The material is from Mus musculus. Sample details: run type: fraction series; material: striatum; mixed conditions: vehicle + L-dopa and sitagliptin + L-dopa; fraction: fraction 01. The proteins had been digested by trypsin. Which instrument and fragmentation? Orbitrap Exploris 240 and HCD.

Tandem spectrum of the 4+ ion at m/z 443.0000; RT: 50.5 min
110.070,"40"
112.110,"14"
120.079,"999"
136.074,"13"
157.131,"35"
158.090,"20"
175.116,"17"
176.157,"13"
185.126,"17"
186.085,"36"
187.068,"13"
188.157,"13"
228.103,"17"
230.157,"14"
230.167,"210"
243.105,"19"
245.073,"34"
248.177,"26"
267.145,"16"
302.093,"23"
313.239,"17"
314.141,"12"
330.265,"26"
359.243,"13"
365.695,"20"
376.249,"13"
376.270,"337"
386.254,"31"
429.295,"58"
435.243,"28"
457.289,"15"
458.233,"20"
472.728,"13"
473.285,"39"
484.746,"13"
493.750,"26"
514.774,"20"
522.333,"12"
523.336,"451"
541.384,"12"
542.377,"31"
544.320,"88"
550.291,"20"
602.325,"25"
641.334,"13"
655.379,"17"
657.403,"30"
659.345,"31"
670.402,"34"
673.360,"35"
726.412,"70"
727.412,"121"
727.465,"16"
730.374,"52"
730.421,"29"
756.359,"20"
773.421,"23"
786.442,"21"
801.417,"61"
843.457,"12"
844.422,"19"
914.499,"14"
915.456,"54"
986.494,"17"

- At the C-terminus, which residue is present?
  K, that is, lysine.

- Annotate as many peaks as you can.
  376.270,y1 +K[TMT6plex]
523.336,y2 +F
670.402,y3 +F
185.126,b2 +IA
542.377,b3 +K[TMT6plex]
657.403,b4 +D
786.442,b5 +E
843.457,b6 +G
914.499,b7 +A
514.774,b8 2+ +N
550.291,b9 2+ +A
359.243,y1-NH3
157.131,a2
158.090,int. AN-CO
186.085,int. AN
187.068,int. EG
243.105,int. GAN
245.073,int. DE
302.093,int. DEG
314.141,int. GANA
429.295,int. AK[TMT6plex]
473.285,int. K[TMT6plex]D
544.320,int. AK[TMT6plex]D
602.325,int. K[TMT6plex]DE
659.345,int. K[TMT6plex]DEG
673.360,int. AK[TMT6plex]DE
120.079,immonium F
230.167,cleaved tag

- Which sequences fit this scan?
  * IAK[TMT6plex]DEGANAFFK[TMT6plex], probability 0.99